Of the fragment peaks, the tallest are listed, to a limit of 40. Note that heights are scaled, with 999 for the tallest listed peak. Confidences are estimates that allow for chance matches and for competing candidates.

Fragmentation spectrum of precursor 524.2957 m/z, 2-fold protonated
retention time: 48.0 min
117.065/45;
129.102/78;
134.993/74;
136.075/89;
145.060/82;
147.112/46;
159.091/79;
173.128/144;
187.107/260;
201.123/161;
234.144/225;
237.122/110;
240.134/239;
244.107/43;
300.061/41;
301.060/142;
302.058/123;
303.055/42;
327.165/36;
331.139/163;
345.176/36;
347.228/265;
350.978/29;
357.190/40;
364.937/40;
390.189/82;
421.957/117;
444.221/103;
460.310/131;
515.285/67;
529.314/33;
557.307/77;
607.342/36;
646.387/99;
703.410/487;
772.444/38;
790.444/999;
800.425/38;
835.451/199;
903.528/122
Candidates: {"(+43.01)-TLSGWILSK": "99%"}
PTMs: carbamylation on the N-terminus
Monoisotopic mass: 1046.5760 Da
Source protein: Calnexin (CANX, P27824)
Position in protein: 79-87
Taxon: Homo sapiens
Measured neutral mass: 1046.577 Da
Order taken from the database: none
Peak labels: 117.07 a1, 129.10 y1-18, 145.06 b1, 147.11 y1, 159.09 imm. W, 173.13 LS-28 internal, 201.12 LS internal, 234.14 y2, 240.13 b2-18, 244.11 GW internal, 327.17 b3-18, 331.14 SGW internal, 345.18 b3, 347.23 y3, 357.19 GWI internal, 444.22 LSGW internal, 460.31 y4, 515.29 precursor-18^2, 646.39 y5, 703.41 y6, 790.44 y7, 903.53 y8

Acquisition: Biological source: Homo sapiens. The experiment used HCD for fragmentation.